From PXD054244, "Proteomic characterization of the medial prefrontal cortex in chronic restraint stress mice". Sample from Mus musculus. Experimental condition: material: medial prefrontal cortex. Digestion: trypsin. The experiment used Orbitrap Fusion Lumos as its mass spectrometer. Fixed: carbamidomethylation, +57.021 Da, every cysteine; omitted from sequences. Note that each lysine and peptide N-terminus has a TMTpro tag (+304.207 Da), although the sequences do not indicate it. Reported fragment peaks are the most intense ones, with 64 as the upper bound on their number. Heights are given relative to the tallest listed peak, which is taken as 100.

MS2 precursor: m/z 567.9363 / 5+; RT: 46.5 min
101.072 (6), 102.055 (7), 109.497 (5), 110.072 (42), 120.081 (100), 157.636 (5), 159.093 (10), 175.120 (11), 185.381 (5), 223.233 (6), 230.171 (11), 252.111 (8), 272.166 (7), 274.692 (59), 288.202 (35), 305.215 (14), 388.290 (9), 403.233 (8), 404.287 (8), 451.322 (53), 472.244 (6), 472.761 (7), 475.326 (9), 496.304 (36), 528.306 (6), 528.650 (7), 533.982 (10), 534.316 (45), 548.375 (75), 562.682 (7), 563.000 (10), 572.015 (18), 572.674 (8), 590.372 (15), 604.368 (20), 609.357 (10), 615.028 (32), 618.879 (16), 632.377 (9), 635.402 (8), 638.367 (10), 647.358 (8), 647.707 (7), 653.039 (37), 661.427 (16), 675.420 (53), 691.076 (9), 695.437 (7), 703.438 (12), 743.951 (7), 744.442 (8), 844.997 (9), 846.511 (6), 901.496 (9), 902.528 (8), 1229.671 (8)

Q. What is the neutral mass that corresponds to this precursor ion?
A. The m/z less the proton mass (1.00728), all multiplied by 5, is 2834.645 Da.

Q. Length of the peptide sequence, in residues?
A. 17 residues in total.

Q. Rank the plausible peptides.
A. VIDKDGIHNLENIAFPK, probability 90%

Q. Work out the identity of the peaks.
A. 451.322 [y(1) +K], 548.375 [y(2) +P], 274.692 [y(2)^2], 695.437 [y(3) +F], 533.982 [y(11)^3], 404.287 [b(1) +V], 590.372 [b(5)^2], 618.879 [b(6)^2 +G], 675.420 [b(7)^2 +I], 743.951 [b(8)^2 +H], 496.304 [b(8)^3], 534.316 [b(9)^3 +N], 572.015 [b(10)^3 +L], 615.028 [b(11)^3 +E], 653.039 [b(12)^3 +N], 252.111 [HN internal], 661.427 [IDK internal], 102.055 [Imm-E], 110.072 [Imm-H], 120.081 [Imm-F], 305.215 [tag ion]

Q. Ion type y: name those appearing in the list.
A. y1, y2, y3 and y11.

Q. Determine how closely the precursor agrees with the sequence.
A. Since the calculated m/z is 567.9368, the error works out to -0.9 ppm.